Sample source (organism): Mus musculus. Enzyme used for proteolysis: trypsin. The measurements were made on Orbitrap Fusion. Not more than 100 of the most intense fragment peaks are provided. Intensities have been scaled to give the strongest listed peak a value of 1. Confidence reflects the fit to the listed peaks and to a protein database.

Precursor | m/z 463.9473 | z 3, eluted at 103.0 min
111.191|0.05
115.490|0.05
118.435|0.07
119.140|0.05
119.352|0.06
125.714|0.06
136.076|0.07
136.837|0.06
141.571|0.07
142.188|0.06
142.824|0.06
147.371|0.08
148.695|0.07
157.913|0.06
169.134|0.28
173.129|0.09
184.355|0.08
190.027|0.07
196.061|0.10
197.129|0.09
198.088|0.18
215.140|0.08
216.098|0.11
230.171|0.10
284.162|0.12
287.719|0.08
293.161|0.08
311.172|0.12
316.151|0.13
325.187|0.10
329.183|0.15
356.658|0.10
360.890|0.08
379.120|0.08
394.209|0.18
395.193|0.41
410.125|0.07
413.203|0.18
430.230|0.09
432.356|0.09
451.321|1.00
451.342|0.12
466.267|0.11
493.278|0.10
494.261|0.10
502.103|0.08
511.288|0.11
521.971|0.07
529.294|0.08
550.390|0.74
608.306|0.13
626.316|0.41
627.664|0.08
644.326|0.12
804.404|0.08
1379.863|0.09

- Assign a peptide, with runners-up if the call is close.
  QSLTVDPVVK(+304.21)
Chance of being right: 99%

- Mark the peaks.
  internal PV-CO 169.134
internal PV 197.129
b2-H2O+ 198.088
internal LT 215.140
b2+ 216.098
b3-H2O+ 311.172
internal TVD 316.151
b3+ 329.183
b4-NH3+ 413.203
b4+ 430.230
y1+ 451.321
b5-H2O+ 511.288
b5+ 529.294
y2+ 550.390
b6-H2O+ 626.316
b6+ 644.326